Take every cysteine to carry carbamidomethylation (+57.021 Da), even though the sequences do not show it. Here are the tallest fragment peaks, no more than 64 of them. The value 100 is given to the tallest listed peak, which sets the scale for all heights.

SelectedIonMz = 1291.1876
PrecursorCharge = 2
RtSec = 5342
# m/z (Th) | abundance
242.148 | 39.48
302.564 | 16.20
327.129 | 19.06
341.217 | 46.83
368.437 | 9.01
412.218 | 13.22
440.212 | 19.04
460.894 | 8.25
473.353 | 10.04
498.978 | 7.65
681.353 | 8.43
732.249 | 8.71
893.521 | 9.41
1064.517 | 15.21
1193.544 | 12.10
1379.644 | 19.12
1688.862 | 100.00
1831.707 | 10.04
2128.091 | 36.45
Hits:
#1 LQVLPDNIPVLSVEALTTMGWER	very likely
Chemical formula: C116H189N29O35S
Error: -0.6 ppm
Share of listed intensity explained: 78%
Source protein: Transketolase (ASPBRDRAFT_194499, A0A1L9UPI5)
Position in protein: 603-625
Organism: Aspergillus brasiliensis
Measured neutral mass: 2580.361 Da
Residues whose order the peaks leave open: L1-Q2, P5-I8, P9-L11, S12-V13, A15-R23
Explained peaks: y9 (1064.517) | y10 (1193.544) | y12 (1379.644) | y15 (1688.862) | y19 (2128.091) | b2 (242.148) | b3 (341.217) | b8 (893.521) | internal PDN (327.129) | internal LPDN (440.212)

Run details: Sampled organism(s): Aspergillus brasiliensis CBS 101740. Recorded for this sample: strain: CBS 101740; material: conidia; treatment: pulsed light; dose: 1.24 J/cm2. Proteins were subjected to digestion with trypsin. Source instrument: Q Exactive HF.